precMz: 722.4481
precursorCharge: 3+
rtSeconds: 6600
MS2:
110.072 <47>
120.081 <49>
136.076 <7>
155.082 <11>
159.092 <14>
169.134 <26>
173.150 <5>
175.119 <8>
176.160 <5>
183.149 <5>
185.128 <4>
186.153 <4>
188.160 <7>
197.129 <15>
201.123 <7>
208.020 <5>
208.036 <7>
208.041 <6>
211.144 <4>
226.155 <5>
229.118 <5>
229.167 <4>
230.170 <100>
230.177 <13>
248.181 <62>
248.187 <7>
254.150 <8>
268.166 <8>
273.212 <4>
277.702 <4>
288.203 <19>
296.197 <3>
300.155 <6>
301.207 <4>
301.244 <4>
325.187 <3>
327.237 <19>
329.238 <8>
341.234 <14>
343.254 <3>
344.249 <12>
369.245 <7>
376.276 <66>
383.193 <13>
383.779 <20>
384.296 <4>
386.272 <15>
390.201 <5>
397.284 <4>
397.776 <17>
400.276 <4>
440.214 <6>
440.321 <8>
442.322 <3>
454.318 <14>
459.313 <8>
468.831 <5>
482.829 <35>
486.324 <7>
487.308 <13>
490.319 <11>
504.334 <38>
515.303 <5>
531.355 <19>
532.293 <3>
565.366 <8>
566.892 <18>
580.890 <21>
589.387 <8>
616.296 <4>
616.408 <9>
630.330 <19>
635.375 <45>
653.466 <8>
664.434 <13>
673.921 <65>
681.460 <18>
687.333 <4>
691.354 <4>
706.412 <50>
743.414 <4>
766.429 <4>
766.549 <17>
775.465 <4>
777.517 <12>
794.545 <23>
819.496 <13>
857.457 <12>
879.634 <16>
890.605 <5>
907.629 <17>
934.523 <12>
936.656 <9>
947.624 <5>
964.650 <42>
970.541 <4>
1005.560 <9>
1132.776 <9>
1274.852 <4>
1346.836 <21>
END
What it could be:
- (+229.16)-RPVVILGPVADIAMQK(+229.16) (99%)
Mods: a TMT 6/10/11-plex tag on the N-terminus and a TMT 6/10/11-plex tag on K16
Theoretical neutral mass: 2164.3172 Da
Precursor mass error: +2.4 ppm
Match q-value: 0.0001
From protein: Tight junction protein ZO-3 (TJP3, O95049)
Protein positions: 619-634
Protein's organism: Homo sapiens
Measured neutral mass: 2164.322 Da
Ion assignments: 230.170 (tag ion) | 376.276 (y1) | 673.921 (b11^2+) | 706.412 (y4) | 635.375 (y3) | 964.650 (b7) | 504.334 (y2) | 482.829 (b7^2+) | 169.134 (int PV-28) | 794.545 (b5) | 1346.836 (b11) | 580.890 (b9^2+) | 531.355 (b8^2+) | 681.460 (b4) | 766.549 (a5) | 397.776 (b5^2+) | 907.629 (b6) | 879.634 (a6) | 386.272 (b1) | 197.129 (int PV) | 454.318 (b6^2+) | 341.234 (b4^2+) | 487.308 (y2-17) | 664.434 (b4-17) | 819.496 (y5) | 383.193 (int PVAD) | 934.523 (y6) | 777.517 (b5-17) | 155.082 (int GP) | 1005.560 (y7) | 936.656 (a7) | 616.408 (b10^2+) | 653.466 (a4) | 254.150 (int GPV) | 268.166 (int LGP) | 565.366 (b3-17) | 201.123 (int DI-28) | 486.324 (y2-18) | 300.155 (int ADI) | 947.624 (b7-17) | 229.118 (int DI) | 890.605 (b6-17) | 185.128 (int IA) | 296.197 (int PVV) | 325.187 (int GPVA)

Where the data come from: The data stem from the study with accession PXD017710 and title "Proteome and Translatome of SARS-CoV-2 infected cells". The biological source of the sample is Homo sapiens. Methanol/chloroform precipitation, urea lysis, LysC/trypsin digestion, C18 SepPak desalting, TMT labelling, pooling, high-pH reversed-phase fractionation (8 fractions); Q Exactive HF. Conditions of this sample: run type: fraction series; material: cells; fraction: 8. Peptides were produced with trypsin as the protease. Instrument used: Q Exactive HF. Fragmentation used: HCD.